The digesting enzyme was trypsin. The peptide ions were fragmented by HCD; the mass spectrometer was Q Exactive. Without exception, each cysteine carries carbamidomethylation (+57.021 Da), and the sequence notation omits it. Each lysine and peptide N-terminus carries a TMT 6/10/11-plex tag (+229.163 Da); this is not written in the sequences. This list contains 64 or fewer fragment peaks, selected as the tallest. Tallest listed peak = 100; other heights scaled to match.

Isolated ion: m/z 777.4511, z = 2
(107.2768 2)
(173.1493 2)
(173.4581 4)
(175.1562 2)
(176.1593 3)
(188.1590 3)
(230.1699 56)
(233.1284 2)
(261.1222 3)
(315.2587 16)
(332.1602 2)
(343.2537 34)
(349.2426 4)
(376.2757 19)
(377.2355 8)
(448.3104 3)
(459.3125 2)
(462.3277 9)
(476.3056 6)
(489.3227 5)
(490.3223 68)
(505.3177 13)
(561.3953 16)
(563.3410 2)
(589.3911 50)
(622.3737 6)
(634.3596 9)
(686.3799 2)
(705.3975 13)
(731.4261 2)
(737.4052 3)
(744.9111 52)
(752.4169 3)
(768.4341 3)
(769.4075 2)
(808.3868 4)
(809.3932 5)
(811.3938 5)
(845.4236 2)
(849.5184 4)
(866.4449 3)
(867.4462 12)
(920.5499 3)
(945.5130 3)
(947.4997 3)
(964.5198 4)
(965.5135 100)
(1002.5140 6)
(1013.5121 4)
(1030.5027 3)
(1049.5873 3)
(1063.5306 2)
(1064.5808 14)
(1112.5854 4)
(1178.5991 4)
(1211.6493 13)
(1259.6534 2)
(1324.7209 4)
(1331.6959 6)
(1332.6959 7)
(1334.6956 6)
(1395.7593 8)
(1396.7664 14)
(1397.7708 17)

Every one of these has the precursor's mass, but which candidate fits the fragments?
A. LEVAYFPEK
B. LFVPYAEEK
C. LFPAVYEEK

LFVPYAEEK, choice B. The number of matched b and y ions is 5 for A, 12 for B and 9 for C.

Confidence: 99%
Annotated peaks: 230.1699 (tag ion), 233.1284 (int PY-28), 261.1222 (int PY), 315.2587 (a1), 332.1602 (int PYA), 343.2537 (b1), 376.2757 (y1), 462.3277 (a2), 490.3223 (b2), 505.3177 (y2), 561.3953 (a3), 589.3911 (b3), 634.3596 (y3), 705.3975 (y4), 920.5499 (b6), 947.4997 (y6-18), 965.5135 (y6), 1049.5873 (b7), 1064.5808 (y7), 1211.6493 (y8)